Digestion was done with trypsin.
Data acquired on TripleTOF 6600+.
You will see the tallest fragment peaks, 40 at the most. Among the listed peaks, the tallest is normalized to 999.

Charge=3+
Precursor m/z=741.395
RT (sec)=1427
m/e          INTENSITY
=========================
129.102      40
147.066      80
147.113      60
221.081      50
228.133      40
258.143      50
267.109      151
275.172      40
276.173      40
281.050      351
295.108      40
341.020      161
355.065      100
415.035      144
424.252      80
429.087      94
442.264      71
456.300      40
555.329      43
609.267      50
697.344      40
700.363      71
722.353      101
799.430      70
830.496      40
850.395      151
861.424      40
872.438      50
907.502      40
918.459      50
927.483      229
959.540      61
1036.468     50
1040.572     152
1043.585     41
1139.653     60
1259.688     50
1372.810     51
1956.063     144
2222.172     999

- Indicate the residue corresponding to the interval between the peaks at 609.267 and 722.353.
  The gap comes to 113.086. The residue that fits is leucine or isoleucine (L/I), residue mass 113.084.

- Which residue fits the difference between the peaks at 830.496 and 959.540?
  Subtraction gives 129.044, which matches the residue mass of glutamate (E) (129.043).

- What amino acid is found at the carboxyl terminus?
  Residue: lysine (K).

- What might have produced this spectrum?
  HEAAEALGALGDKESLELLQK
ID confidence: very high
Alternative assignments: -

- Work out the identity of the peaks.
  {"129.102": "y1-H2O", "147.113": "y1", "258.143": "y2-NH3", "267.109": "b2", "275.172": "y2", "609.267": "b6", "722.353": "b7", "830.496": "y7", "850.395": "b9", "861.424": "b17 2+", "907.502": "y17 2+", "959.540": "y8", "1259.688": "y11", "1956.063": "y19", "2222.172": "prec"}